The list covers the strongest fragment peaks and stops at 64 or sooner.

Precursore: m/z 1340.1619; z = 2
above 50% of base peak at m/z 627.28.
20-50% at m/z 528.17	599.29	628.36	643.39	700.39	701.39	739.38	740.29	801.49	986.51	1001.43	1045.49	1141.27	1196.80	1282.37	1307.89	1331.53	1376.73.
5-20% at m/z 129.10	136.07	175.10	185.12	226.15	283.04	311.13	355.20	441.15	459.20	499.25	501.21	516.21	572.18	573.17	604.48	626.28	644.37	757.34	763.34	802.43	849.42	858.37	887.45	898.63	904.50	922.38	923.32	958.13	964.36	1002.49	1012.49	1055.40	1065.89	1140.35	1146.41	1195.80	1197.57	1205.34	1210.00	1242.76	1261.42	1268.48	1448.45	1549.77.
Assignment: QGAACNVLFVNSVDMESLTGPQAISK
Confidence: 90%
Chemical formula: C114H187N31O39S2
Monoisotopic mass: 2678.3044 Da
Precursor error: +1.8 ppm
Species: Mus musculus
Observed mass: 2678.309 Da
Order not fixed by the main ion series: Q1-L8, V10-V13, D14-M15, E16-L18, P21-K26
Peak assignments: 129.10 -> y1-H2O | 311.13 -> b4-NH3 | 528.17 -> b6-NH3 | 626.28 -> b7-H2O | 627.28 -> b7-NH3 | 628.36 -> b7-NH3 M+1 | 643.39 -> y6 | 700.39 -> y7 | 739.38 -> b8-H2O | 740.29 -> b8-NH3 | 757.34 -> b8 | 801.49 -> y8 | 887.45 -> b9-NH3 | 904.50 -> b9 | 986.51 -> b10-NH3 | 1331.53 -> p-H2O++ | 1376.73 -> y13 | 1549.77 -> b15

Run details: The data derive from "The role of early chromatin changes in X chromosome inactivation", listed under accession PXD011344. The analysed material came from Mus musculus. Conditions of this sample: strain: TX1072 female embryonic stem cell line or derived clone; material: embryonic stem cell nuclear extract; extract: anti-FLAG immunoprecipitation, on-bead digest. The digest was prepared with trypsin. The instrument in this experiment was Orbitrap Fusion; ions were fragmented by HCD. Low-resolution MS/MS; allow 0.5 m/z on fragment masses.